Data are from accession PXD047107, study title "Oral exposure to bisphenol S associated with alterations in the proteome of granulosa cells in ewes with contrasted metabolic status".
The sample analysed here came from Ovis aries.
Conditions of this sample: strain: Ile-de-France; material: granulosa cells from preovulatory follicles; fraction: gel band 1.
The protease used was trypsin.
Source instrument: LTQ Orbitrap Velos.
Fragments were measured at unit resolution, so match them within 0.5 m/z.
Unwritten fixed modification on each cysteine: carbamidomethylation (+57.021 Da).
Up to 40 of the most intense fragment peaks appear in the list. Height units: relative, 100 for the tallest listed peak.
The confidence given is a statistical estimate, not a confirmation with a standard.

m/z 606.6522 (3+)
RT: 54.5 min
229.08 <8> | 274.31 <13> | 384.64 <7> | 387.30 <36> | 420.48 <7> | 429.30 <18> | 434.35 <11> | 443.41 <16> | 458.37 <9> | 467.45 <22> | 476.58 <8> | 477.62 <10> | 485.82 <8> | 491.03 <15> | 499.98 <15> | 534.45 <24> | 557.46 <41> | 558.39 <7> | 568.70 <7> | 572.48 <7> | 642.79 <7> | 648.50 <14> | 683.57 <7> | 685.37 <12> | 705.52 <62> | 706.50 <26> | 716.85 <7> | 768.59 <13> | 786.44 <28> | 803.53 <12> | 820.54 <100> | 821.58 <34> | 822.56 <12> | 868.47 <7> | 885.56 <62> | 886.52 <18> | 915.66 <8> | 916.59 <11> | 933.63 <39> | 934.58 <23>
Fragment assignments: 274.31 [y2 +VR], 387.30 [y3 +I], 534.45 [y4 +F], 648.50 [y5 +N], 705.52 [y6 +G], 820.54 [y7 +D], 933.63 [y8 +L], 467.45 [y8²⁺], 685.37 [b6], 786.44 [b7 +T], 885.56 [b8 +V], 443.41 [b8²⁺], 499.98 [b9²⁺ +L], 557.46 [b10²⁺ +D], 642.79 [b12²⁺ +GN], 803.53 [y7-NH3], 915.66 [y8-H2O], 916.59 [y8-NH3], 458.37 [y8-H2O²⁺], 868.47 [b8-NH3], 434.35 [b8-H2O²⁺], 491.03 [b9-H2O²⁺], 706.50 [y6 M+1], 821.58 [y7 M+1], 886.52 [b8 M+1], 934.58 [y8 M+1]
Likeliest peptide: SPEKQDTVLDGNFIVR
Reliability: near certain, 99%
Formula: C79H128N22O27 | Calculated monoisotopic mass: 1816.9319 Da | Precursor error: +1.6 ppm | Cleavages seen: 9 of 15 | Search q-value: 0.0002 | Observed mass: 1816.935 Da | Residues the ladder does not order: S1-D6, V15-R16